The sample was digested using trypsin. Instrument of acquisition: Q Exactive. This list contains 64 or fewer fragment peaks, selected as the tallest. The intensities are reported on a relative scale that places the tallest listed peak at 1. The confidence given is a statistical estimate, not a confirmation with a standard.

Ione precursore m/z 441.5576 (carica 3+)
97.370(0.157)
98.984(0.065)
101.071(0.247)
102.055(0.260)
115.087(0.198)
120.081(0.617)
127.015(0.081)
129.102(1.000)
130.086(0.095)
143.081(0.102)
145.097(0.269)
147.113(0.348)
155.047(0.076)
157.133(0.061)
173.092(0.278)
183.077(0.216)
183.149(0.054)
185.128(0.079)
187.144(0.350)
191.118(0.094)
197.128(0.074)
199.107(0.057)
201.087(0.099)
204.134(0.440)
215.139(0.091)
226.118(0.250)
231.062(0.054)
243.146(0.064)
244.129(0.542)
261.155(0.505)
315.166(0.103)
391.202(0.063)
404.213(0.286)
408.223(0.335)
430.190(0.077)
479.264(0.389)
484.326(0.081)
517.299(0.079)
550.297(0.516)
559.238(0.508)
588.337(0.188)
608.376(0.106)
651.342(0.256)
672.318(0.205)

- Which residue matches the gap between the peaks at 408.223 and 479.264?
  The peaks are 71.041 apart, matching alanine (A) with residue mass 71.037.

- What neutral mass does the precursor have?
  With 1.00728 as the proton mass, (m/z − 1.00728) × 3 = 1321.651 Da.

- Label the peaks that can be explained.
  102.055 -> imm E, 115.087 -> int. AA-CO, 120.081 -> imm F, 129.102 -> y1-H2O, 130.086 -> y1-NH3, 143.081 -> int. AA, 145.097 -> int. TA-CO, 147.113 -> y1, 173.092 -> int. TA, 183.077 -> int. AE-H2O, 187.144 -> int. LT-CO, 197.128 -> int. LT-H2O, 201.087 -> int. AE, 215.139 -> int. LT, 226.118 -> b2-H2O, 231.062 -> int. DD, 243.146 -> y2-H2O, 244.129 -> b2, 261.155 -> y2, 391.202 -> y3-NH3, 408.223 -> y3, 430.190 -> b4, 479.264 -> y4, 550.297 -> y5, 559.238 -> b5, 651.342 -> y6, 672.318 -> b6

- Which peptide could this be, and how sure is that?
  KDDAELTAAFNK
Confidence: 0.99
Not ruled out: none close
Probable second peptide in the scan: TPKPIAQALAEGK (3+), giving 199.107 -> b2, 204.134 -> y2, 404.213 -> y4, 517.299 -> y5, 588.337 -> y6, 608.376 -> b6